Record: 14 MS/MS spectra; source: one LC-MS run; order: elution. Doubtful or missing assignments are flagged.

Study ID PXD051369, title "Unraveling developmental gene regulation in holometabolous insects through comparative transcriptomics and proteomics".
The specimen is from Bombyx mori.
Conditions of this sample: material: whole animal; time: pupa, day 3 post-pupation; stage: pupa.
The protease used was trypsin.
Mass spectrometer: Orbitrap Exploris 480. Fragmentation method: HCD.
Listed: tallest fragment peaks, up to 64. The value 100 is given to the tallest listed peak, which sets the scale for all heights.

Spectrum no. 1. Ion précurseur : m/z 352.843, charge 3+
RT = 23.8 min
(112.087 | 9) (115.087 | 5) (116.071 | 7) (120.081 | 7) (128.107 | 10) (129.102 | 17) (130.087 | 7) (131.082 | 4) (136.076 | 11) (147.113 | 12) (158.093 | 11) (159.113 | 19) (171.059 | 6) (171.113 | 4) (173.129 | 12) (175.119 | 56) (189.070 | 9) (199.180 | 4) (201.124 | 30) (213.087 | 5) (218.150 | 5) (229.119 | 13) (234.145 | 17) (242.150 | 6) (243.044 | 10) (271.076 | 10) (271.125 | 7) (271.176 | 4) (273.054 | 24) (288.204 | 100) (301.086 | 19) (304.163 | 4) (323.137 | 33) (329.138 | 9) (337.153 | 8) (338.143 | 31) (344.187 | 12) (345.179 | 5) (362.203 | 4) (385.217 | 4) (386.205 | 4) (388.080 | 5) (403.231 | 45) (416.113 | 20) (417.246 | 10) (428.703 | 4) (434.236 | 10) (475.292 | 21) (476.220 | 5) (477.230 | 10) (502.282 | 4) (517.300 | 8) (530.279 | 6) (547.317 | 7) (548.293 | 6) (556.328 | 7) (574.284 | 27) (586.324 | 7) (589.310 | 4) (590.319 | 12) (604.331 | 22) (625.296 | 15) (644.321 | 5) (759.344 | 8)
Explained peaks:
129.102	y1-18
130.087	y1-17
147.113	y1
173.129	a2
201.124	b2
385.217	y3
428.703	y7^2
644.321	y5
759.344	y6
Best match: VTPDMQTHK [medium, 80%]

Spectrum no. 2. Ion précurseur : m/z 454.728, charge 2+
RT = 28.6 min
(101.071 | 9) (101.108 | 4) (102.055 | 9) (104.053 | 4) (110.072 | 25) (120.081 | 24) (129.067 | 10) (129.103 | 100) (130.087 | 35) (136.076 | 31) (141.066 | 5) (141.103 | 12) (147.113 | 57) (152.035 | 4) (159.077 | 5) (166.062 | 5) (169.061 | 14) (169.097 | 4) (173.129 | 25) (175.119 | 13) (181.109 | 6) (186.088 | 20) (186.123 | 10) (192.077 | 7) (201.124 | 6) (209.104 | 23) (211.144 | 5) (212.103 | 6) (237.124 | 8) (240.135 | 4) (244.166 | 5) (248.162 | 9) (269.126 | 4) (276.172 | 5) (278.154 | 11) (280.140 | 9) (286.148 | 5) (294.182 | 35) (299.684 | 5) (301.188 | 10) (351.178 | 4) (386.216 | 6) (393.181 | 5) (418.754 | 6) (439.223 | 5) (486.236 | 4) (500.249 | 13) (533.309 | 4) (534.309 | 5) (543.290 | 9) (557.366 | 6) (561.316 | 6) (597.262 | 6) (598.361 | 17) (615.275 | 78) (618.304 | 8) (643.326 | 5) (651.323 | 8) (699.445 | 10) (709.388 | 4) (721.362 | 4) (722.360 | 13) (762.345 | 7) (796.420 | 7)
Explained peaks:
101.108	K immonium
102.055	a1
120.081	F immonium
129.103	y1-18
130.087	y1-17
147.113	y1
269.126	b2-17
276.172	y2-18
294.182	y2
486.236	internal RVDD
500.249	b4
597.262	b5-18
615.275	b5
762.345	b6
Best match: ERVDDFK [medium, 70%]

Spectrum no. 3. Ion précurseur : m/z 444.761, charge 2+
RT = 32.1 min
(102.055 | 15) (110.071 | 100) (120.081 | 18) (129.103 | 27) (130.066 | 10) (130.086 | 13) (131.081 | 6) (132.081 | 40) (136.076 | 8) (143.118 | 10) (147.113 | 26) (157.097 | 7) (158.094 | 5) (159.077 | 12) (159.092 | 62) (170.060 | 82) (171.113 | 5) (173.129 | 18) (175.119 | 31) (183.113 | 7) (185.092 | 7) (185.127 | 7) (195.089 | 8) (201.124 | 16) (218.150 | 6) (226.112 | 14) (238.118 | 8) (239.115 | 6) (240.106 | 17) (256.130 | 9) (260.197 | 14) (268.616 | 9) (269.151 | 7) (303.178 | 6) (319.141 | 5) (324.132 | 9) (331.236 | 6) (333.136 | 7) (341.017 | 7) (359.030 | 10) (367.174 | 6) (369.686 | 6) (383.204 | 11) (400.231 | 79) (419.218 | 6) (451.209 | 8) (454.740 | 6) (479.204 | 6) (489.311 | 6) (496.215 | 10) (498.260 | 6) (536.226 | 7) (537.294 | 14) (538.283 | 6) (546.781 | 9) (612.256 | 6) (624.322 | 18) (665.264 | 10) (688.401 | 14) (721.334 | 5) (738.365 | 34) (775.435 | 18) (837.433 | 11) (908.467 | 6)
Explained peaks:
129.103	y1-18
130.086	y1-17
147.113	y1
173.129	a2
183.113	b2-18
201.124	b2
489.311	y5
688.401	y7
775.435	y8
Best match: LSAQAATVK [medium, 75%]
Probable second peptide in the scan: WATHGEPSAVNSHPQR, 4+, precursor 444.22. Ions: y1 175.119, y2 303.178, y3 400.231, y4 537.294, y5 624.322, y6 738.365, y7 837.433, y8 908.467

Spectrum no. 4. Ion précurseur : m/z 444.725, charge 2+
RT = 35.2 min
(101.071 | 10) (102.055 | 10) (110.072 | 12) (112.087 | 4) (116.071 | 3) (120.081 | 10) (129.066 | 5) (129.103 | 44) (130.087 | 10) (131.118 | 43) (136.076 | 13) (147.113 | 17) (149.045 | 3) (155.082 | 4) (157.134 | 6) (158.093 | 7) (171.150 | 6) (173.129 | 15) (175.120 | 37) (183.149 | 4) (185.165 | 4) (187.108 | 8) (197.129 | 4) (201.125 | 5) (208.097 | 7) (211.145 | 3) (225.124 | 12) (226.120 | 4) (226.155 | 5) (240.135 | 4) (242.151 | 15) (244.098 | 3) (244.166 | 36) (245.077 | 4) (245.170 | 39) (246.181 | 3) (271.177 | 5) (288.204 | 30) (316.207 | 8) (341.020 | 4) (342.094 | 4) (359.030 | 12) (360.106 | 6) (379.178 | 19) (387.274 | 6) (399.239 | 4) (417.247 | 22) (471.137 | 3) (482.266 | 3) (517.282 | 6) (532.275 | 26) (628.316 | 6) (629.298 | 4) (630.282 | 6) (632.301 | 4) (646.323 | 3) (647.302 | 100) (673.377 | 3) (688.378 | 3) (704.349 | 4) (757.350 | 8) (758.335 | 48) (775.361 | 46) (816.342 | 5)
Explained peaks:
101.071	Q immonium
102.055	E immonium
112.087	R-17 immonium
158.093	y1-17
175.120	y1
225.124	b2-17
242.151	b2
245.077	internal DE
271.177	y2-17
288.204	y2
342.094	internal DDE-18
360.106	internal DDE
379.178	y6-18^2
399.239	y3-18
417.247	y3
532.275	y4
647.302	y5
757.350	y6-18
758.335	y6-17
775.361	y6
Best match: LQDDELR [high, 99%]
Modifications: none; Bonds covered: 6 of 6; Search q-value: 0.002

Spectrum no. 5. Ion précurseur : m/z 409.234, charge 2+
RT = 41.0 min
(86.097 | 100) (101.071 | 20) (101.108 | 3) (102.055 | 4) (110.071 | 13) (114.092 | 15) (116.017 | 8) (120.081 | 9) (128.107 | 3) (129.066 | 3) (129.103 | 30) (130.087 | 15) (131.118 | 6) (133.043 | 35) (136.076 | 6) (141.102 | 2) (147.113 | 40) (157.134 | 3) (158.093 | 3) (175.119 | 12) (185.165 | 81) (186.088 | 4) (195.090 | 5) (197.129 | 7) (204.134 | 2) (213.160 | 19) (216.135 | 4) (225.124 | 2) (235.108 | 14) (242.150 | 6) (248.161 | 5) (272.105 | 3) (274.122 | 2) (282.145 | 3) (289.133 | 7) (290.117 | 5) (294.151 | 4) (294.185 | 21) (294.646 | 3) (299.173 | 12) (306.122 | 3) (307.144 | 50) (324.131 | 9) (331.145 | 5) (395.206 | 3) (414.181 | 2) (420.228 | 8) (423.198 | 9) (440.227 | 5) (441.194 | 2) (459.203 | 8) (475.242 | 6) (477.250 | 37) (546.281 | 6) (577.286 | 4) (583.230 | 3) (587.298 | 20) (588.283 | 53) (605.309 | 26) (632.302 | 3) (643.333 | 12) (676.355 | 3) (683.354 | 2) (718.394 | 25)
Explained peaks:
86.097	L/I immonium
101.071	Q immonium
101.108	K immonium
129.103	y1-18
130.087	y1-17
133.043	C(cam) immonium
147.113	y1
158.093	internal QG-28
185.165	a2
186.088	internal QG
213.160	b2
242.150	internal LQ
274.122	internal LC[Carbamidomethyl]
289.133	y2-18
290.117	y2-17
294.646	y5-17^2
299.173	internal LQG
307.144	y2
331.145	internal GLC[Carbamidomethyl]
420.228	y3
459.203	internal QGLC[Carbamidomethyl]
477.250	y4
588.283	y5-17
605.309	y5
718.394	y6
Best match: VLQGLC[Carbamidomethyl]K [fairly high, 95%]
Modifications: carbamidomethylation on C6; Bonds covered: 6 of 6; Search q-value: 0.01

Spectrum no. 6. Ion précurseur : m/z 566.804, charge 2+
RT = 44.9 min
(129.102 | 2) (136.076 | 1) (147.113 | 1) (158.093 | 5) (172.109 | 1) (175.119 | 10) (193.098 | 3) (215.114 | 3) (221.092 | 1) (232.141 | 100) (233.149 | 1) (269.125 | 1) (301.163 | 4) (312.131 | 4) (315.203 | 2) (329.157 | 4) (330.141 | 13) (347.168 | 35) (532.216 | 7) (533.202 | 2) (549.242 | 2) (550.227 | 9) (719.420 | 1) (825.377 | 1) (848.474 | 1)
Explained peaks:
129.102	y1-18
136.076	Y immonium
147.113	y1
172.109	a2
315.203	y3
Best match: QAAEVGYVPAK [very low, 30%]

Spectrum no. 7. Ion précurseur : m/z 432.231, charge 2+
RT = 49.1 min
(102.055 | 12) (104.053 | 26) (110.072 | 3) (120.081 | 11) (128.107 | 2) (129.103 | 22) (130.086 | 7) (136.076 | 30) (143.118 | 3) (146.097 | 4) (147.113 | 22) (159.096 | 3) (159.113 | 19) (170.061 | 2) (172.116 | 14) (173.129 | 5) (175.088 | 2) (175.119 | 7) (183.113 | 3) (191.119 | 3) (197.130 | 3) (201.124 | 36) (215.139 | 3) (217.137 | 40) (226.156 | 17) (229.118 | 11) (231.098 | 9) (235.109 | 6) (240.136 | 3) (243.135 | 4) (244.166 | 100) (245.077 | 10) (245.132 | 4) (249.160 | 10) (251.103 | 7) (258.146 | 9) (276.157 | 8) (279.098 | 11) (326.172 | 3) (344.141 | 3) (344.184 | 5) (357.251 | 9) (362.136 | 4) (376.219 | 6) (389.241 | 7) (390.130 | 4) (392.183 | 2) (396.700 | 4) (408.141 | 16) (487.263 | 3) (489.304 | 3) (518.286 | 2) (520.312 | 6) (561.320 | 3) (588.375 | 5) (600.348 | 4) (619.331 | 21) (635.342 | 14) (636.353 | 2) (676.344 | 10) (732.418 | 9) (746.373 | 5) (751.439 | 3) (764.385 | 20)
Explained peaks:
102.055	E immonium
129.103	y1-18
130.086	y1-17
136.076	Y immonium
147.113	y1
201.124	a2
226.156	y2-18
229.118	b2
244.166	y2
357.251	y3
390.130	internal EDY-18
392.183	internal DYL
408.141	internal EDY
520.312	y4
635.342	y5
746.373	y6-18
764.385	y6
Best match: VEDYLPK [high, 98%]
Modifications: none; Bonds covered: 6 of 6; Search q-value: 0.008; From protein: protein-glutamine gamma-glutamyltransferase (A0A8R2R716); Protein's organism: Bombyx mori
Probable second peptide in the scan: IYVITQK, 2+, precursor 432.76. Ions: y3 376.219, y4 489.304, y5 588.375, y6 751.439

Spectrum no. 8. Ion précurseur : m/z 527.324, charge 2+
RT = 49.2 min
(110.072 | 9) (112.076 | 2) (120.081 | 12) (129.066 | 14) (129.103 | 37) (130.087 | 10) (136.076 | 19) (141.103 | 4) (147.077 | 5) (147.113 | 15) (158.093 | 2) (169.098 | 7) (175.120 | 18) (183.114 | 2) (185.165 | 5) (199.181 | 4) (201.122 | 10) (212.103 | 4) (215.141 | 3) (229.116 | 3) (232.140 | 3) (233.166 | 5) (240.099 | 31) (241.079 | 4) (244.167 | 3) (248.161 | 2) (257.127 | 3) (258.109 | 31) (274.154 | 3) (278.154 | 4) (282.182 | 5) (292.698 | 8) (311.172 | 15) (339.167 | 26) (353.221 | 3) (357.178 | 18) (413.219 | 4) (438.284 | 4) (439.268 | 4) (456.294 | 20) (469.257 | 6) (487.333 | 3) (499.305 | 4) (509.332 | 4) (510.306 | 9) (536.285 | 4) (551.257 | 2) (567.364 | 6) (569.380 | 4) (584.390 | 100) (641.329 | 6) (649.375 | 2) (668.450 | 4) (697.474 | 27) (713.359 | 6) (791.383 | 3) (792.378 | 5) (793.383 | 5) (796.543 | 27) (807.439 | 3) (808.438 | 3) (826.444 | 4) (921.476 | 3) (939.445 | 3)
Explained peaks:
129.103	y1-18
130.087	y1-17
141.103	internal PA-28
147.113	y1
169.098	internal PA
240.099	b2-18
258.109	b2
282.182	internal IPA
292.698	y5^2
339.167	b3-18
357.178	b3
438.284	internal PALR
487.333	y4
567.364	y5-17
584.390	y5
697.474	y6
796.543	y7
Best match: EQVIPALRK [fairly high, 90%]
Modifications: none; Bonds covered: 5 of 8; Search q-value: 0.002

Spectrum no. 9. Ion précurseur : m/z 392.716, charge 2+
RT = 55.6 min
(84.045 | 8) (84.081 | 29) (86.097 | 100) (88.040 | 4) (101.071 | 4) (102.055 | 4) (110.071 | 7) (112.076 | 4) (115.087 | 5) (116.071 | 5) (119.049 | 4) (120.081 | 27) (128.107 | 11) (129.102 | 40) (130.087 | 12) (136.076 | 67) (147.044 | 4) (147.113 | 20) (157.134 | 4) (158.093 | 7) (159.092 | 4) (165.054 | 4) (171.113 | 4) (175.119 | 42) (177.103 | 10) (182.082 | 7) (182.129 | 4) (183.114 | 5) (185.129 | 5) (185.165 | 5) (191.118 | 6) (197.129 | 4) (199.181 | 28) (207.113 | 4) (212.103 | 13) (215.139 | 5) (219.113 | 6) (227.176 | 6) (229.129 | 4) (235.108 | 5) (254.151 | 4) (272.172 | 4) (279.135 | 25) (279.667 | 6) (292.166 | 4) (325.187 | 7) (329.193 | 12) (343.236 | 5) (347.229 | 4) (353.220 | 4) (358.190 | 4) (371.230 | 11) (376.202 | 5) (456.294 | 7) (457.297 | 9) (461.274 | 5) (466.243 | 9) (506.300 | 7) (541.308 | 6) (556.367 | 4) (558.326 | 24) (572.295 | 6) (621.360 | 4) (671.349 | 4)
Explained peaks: -
Best match: no peptide assigned

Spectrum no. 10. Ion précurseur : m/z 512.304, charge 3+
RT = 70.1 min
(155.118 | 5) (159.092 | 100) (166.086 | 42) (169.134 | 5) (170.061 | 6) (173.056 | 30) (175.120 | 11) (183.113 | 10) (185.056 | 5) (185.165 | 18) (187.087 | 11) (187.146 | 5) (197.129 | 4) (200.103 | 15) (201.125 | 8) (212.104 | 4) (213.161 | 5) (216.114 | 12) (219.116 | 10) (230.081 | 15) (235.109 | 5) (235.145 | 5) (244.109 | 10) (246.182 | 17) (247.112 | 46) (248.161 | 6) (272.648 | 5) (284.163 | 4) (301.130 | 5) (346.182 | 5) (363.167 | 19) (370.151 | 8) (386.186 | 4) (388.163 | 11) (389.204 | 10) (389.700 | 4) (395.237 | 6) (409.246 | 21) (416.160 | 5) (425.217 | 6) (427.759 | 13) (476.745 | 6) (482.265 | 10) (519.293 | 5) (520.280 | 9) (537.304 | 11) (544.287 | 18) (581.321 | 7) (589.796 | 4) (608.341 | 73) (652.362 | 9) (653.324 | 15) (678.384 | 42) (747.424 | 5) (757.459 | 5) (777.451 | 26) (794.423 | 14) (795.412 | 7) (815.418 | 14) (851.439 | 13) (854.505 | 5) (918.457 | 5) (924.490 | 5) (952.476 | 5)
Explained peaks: -
Best match: none found
Seems to contain ions of: DGGWAQYVK, 2+, precursor 512.25. Ions: b2 173.056, y2 246.182, y3 409.246, b4 416.160, y4 537.304, y5 608.341, y6 794.423, y7 851.439

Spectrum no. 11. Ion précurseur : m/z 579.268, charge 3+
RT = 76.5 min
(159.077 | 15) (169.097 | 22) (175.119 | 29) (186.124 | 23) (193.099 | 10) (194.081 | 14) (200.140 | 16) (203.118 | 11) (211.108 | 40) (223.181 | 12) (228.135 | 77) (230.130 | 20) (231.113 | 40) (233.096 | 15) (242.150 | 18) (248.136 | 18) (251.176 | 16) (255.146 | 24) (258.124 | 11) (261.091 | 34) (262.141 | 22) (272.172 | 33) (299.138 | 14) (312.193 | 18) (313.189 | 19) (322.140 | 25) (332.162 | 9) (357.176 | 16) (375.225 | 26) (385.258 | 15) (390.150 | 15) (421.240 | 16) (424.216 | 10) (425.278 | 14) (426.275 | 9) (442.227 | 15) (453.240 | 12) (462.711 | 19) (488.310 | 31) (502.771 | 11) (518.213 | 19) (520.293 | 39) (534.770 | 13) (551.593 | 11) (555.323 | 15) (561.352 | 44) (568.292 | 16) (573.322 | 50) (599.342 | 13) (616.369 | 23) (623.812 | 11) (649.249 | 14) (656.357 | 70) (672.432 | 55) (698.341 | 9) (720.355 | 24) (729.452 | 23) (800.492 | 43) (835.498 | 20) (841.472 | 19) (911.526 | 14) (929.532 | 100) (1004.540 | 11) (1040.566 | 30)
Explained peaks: -
Best match: no reliable match
Seems to contain ions of: VQEALQLLDK, 2+, precursor 578.83. Ions: b2 228.135, y2 262.141, b3 357.176, y3 375.225, y4 488.310, y5 616.369, y6 729.452, y7 800.492, y8 929.532

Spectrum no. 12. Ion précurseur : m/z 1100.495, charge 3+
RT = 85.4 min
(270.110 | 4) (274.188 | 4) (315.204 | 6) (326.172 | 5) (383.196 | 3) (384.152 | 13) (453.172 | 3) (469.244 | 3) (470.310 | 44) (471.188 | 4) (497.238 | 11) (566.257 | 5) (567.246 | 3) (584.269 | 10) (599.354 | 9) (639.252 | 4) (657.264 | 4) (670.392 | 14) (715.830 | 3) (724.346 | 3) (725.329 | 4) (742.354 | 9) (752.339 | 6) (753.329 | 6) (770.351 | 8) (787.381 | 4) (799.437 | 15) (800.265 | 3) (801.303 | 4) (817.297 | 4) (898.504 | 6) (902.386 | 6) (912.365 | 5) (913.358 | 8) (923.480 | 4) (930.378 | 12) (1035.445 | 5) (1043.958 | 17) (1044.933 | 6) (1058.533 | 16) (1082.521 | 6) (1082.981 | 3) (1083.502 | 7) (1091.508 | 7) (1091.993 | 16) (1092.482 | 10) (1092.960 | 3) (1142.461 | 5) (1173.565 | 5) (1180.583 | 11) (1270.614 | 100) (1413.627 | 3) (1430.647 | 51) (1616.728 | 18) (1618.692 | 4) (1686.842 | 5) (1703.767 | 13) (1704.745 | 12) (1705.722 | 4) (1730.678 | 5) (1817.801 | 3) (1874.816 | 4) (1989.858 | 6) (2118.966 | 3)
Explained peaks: -
Best match: unknown
Seems to contain ions of: LPDGNSWC[Carbamidomethyl]PDC[Carbamidomethyl]VEAEPVVR, 2+, precursor 1100.49. Ions: y2 274.188, b3 326.172, y4 470.310, b5 497.238, b6 584.269, y5 599.354, y6 670.392, b7 770.351, y8 898.504, b8 930.378, y9 1058.533, b10 1142.461, y11 1270.614, y12 1430.647, y13 1616.728, b15 1730.678, y15 1817.801, y16 1874.816

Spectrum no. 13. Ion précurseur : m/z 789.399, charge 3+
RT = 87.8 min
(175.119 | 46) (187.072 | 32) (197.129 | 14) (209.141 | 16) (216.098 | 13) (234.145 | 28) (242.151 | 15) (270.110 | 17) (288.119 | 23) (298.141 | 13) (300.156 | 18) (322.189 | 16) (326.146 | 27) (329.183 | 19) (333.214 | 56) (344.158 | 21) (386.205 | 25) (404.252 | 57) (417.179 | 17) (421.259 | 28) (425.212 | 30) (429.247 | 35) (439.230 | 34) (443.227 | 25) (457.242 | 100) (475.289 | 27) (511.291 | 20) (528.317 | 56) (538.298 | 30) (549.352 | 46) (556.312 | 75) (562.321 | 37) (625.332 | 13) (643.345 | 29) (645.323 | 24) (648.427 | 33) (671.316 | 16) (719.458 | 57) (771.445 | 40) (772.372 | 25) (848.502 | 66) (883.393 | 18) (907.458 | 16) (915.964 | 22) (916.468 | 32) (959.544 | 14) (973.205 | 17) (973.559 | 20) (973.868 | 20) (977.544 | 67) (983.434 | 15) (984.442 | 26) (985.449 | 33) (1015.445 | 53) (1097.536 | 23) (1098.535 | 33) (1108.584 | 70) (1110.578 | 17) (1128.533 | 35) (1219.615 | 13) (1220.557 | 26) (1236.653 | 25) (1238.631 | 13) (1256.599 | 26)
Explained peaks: -
Best match: none found

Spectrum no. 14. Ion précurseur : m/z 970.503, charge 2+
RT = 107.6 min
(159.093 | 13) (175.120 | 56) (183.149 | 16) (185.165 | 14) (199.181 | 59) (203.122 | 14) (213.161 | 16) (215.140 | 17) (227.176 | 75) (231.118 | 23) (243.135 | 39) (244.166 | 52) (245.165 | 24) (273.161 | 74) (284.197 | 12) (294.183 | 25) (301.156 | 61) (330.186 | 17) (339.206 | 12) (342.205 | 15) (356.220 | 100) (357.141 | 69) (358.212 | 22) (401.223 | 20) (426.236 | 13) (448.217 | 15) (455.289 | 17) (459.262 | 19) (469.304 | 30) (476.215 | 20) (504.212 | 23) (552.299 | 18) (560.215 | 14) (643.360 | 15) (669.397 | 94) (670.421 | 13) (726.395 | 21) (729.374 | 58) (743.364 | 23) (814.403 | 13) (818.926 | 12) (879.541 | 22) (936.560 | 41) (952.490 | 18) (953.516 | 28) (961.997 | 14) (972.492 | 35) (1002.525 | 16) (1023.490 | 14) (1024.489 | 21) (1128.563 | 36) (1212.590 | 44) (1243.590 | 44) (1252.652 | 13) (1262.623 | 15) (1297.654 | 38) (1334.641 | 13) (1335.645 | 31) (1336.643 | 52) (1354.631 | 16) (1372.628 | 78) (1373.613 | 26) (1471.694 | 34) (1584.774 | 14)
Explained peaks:
203.122	a2
231.118	b2
330.186	b3
401.223	b4
729.374	y6-17
961.997	p-17^2
972.492	y8
1297.654	y11
Best match: MVVAIEPIDPEIIDEEK [medium, 65%]